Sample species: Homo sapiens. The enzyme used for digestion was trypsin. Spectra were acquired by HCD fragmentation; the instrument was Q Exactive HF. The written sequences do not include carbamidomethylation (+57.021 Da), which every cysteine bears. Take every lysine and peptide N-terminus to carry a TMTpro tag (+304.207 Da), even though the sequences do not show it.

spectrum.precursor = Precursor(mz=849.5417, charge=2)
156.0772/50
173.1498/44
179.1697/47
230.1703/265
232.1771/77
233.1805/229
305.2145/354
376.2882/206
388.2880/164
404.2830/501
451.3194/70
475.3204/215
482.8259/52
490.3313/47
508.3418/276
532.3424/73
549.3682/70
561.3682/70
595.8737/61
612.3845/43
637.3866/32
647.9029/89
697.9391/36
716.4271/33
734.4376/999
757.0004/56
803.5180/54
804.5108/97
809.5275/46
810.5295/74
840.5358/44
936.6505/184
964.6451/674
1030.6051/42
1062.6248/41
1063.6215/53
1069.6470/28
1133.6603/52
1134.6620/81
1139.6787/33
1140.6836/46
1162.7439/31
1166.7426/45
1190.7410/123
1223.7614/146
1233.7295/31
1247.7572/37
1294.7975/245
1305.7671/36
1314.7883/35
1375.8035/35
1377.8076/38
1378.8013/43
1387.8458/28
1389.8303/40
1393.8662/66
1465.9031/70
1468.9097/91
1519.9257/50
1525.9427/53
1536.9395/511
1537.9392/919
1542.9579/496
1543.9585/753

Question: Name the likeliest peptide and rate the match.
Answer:
1. VAGKPEGK | near certain

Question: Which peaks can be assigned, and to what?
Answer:
tag ion	305.2145
a1	376.2882
b1	404.2830
y1	451.3194
b2	475.3204
b4^2+	482.8259
y2-H2O	490.3313
y2	508.3418
b3	532.3424
int(AGK)	561.3682
b6^2+	595.8737
y6^2+	612.3845
y3	637.3866
y7^2+	647.9029
y4-H2O	716.4271
y4	734.4376
precursor-H2O^2+	840.5358
a4	936.6505
b4	964.6451
a6	1162.7439
y5	1166.7426
b6	1190.7410
y6	1223.7614
b7	1247.7572
y7	1294.7975

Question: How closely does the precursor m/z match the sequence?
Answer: The calculated m/z is 849.5401, so the error is +1.8 ppm.